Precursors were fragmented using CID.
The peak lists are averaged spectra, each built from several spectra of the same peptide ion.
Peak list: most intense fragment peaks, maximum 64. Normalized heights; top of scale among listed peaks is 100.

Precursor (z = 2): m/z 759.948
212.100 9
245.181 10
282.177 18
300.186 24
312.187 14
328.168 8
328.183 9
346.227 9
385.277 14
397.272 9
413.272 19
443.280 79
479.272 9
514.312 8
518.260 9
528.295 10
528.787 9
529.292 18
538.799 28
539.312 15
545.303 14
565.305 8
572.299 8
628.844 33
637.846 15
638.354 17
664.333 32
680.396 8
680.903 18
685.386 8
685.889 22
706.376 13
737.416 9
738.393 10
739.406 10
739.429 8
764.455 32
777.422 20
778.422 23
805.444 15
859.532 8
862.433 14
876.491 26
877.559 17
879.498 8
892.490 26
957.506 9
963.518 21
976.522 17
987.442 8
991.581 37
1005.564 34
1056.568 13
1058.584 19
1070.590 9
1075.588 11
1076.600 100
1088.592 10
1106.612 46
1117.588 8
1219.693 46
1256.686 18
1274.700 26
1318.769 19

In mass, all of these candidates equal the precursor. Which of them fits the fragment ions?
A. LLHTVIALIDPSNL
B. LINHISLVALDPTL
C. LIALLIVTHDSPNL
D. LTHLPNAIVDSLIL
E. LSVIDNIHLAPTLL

(E)
Tally of matched b and y ions: 0 for A, 0 for B, 0 for C, 3 for D and 19 for E.

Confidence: secure
Fragment annotation: 245.181 y2+ +LL | 346.227 y3+ +T | 443.280 y4+ +P | 514.312 y5+ +A | 764.455 y7+ +HL | 877.559 y8+ +I | 991.581 y9+ +N | 1106.612 y10+ +D | 1219.693 y11+ +I | 1318.769 y12+ +V | 300.186 b3+ +LSV | 413.272 b4+ +I | 528.295 b5+ +D | 892.490 b8+ +NIH | 1005.564 b9+ +L | 1076.600 b10+ +A | 538.799 b10++ | 1274.700 b12+ +PT | 637.846 b12++ | 859.532 y8-H2O+ | 1088.592 y10-H2O+ | 545.303 y10-NH3++ | 282.177 b3-H2O+ | 737.416 b7-H2O+ | 738.393 b7-NH3+ | 1058.584 b10-H2O+ | 1256.686 b12-H2O+ | 628.844 b12-H2O++ | 685.386 b13-H2O++ | 685.889 b13-NH3++ | 385.277 a4+ | 312.187 internal PTL | 328.183 internal VID | 638.354 b12++ iso1